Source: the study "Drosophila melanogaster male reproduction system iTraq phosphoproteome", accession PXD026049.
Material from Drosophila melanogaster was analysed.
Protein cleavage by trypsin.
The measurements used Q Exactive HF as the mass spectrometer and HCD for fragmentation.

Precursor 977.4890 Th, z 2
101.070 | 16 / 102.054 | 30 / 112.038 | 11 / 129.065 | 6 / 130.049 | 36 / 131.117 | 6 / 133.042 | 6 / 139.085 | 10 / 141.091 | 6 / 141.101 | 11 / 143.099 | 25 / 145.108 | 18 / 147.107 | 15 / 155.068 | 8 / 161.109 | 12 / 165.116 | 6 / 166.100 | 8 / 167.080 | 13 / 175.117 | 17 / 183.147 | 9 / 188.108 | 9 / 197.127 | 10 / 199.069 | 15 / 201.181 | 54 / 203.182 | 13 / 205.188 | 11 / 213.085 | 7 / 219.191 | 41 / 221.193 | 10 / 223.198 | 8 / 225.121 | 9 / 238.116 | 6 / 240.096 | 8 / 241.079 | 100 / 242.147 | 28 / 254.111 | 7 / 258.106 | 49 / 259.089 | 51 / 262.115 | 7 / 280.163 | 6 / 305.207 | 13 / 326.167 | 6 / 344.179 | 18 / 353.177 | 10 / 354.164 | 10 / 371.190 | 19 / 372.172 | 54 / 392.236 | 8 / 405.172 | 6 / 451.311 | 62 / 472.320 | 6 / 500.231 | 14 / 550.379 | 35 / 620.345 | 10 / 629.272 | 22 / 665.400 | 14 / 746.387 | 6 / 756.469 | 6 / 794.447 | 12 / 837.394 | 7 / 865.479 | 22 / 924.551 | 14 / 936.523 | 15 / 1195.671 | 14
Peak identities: 451.311: y1 +K[iTRAQ8plex], 550.379: y2 +V, 665.400: y3 +D, 794.447: y4 +E, 865.479: y5 +A, 936.523: y6 +A, 130.049: b1 +[Acetyl]-S, 259.089: b2 +E, 372.172: b3 +L, 500.231: b4 +Q, 629.272: b5 +E, 241.079: b2-H2O, 354.164: b3-H2O, 102.054: a1, 344.179: a3, 240.096: int(QE-H2O), 242.147: int(LQ), 258.106: int(QE), 262.115: int(FN), 353.177: int(ELQ-H2O), 371.190: int(ELQ), 405.172: int(QEF), 101.070: Imm-Q, 305.207: cleaved tag
Leading candidate: [Acetyl]-SELQEFNQAAEDVK[iTRAQ8plex] (confidence 0.99)
Theoretical neutral mass: 1952.9634 Da
Precursor mass error: +0.0 ppm
Intensity explained: 58%
Backbone bonds with an ion: 11 of 13
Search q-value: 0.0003
Measured neutral mass: 1952.963 Da
Order taken from the database: F6-Q8